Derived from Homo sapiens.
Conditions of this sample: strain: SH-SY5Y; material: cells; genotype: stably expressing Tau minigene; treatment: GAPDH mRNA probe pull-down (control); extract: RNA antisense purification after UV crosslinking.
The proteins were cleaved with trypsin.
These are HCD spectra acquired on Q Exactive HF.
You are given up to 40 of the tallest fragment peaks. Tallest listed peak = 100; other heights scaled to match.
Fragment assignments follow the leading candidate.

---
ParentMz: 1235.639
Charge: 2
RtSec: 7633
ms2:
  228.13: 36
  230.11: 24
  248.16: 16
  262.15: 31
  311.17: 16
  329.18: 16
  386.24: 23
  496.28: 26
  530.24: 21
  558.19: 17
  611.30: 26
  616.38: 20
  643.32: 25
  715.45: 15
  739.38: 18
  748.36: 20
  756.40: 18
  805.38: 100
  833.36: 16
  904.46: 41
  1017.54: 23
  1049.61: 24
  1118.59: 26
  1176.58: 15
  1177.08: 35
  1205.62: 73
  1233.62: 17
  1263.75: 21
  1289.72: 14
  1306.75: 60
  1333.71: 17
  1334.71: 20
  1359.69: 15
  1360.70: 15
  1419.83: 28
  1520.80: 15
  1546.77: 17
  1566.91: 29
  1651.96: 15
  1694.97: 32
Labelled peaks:
  616.38 y5+
  715.45 y6+
  1049.61 y8+
  1306.75 y11+
  1419.83 y12+
  1566.91 y13+
  1694.97 y14+
  1289.72 y11-NH3+
  230.11 a3+
  311.17 int SIQ-H2O
  329.18 int SIQ
Leading candidate: EAGGNM[Oxidation]SIQFLGTVYK[Carbamyl]VNILTR
Confidence in the match: 30%